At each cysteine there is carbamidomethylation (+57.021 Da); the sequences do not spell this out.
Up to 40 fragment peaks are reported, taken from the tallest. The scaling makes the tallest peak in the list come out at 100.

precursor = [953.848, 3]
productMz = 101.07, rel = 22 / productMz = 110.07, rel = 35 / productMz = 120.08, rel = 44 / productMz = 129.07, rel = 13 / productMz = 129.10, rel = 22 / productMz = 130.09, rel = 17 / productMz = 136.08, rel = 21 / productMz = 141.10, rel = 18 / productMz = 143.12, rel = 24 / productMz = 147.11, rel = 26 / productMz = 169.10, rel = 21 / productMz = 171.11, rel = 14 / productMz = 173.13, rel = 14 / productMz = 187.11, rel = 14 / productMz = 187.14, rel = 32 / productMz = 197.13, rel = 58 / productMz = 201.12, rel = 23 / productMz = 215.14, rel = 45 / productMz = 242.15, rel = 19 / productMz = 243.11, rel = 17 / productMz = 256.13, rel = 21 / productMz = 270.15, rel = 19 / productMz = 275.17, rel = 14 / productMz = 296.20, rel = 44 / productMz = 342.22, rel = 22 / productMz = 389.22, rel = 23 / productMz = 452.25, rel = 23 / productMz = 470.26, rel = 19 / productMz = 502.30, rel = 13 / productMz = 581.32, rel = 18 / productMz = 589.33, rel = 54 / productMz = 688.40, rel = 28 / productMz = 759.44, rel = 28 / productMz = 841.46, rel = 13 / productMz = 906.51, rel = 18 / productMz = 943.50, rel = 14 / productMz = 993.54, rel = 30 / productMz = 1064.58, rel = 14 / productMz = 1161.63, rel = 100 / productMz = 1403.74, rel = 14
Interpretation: LTVSSLQESGLK[+114.0429]VNQPASFAVSLNGAK [0.99]
Modifications: a diglycine remnant of ubiquitin on K12
Chemical formula: C124H207N35O42
Bond coverage: 13 of 26
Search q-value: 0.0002
Source protein: Filamin-A (FLNA, P21333)
Assigned peaks: y1 +K (147.11), y3 +GA (275.17), y4 +N (389.22), y5 +L (502.30), y6 +S (589.33), y7 +V (688.40), y8 +A (759.44), y9 +F (906.51), y10 +S (993.54), y11 +A (1064.58), y12 +P (1161.63), y12^2 (581.32), y14 +NQ (1403.74), b2 +LT (215.14), y1-H2O (129.10), y1-NH3 (130.09), y2-NH3 (201.12), b2-H2O (197.13), b3-H2O (296.20), b5-H2O (470.26), a2 (187.14), internal GA (129.07), internal PA-CO (141.10), internal GL-CO (143.12), internal PA (169.10), internal GL (171.11), internal VS (187.11), internal LQ (242.15), internal NQ (243.11), internal PAS (256.13), internal K[+114.0429]V (342.22), imm. Q (101.07), imm. F (120.08)

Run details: The biological source of the sample is Homo sapiens. Sample conditions: strain: U2OS; material: cells; treatment: MG132 (proteasome inhibitor); dose: 10 µM; time: 4 h; medium: DMEM with 10% fetal bovine serum; extract: diGly (K-ε-GG) antibody enrichment; fraction: pool P1. Digest: trypsin. Acquisition details: instrument Q Exactive, fragmentation HCD.